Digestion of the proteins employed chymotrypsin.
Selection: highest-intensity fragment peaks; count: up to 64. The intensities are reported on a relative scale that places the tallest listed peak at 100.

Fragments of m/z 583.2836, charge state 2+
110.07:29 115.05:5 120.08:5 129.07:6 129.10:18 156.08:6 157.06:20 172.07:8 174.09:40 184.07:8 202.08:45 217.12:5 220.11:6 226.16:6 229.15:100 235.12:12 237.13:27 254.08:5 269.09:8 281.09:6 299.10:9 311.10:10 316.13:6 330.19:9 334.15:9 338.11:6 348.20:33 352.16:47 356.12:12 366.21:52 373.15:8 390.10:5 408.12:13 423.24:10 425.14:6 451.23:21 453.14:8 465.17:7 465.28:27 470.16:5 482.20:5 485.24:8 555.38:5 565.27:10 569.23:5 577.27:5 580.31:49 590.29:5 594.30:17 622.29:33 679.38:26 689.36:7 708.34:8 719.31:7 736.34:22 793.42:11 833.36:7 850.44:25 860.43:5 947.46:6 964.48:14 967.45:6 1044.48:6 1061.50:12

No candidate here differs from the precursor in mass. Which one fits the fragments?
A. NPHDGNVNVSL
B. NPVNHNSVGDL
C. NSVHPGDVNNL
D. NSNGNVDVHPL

Candidate D. Matched b and y fragment ions: 0 for A, 0 for B, 2 for C and 11 for D.

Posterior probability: 99%
Fragment matches:
  110.07 imm(H)
  172.07 internal NG
  174.09 a2
  184.07 b2-H2O
  202.08 b2
  229.15 y2
  235.12 internal HP
  237.13 internal VH
  299.10 b3-NH3
  316.13 b3
  348.20 y3-H2O
  352.16 internal DVH
  356.12 b4-NH3
  366.21 y3
  373.15 b4
  451.23 internal VDVH
  465.28 y4
  470.16 b5-NH3
  569.23 b6-NH3
  580.31 y5
  679.38 y6
  793.42 y7
  850.44 y8
  947.46 y9-NH3
  964.48 y9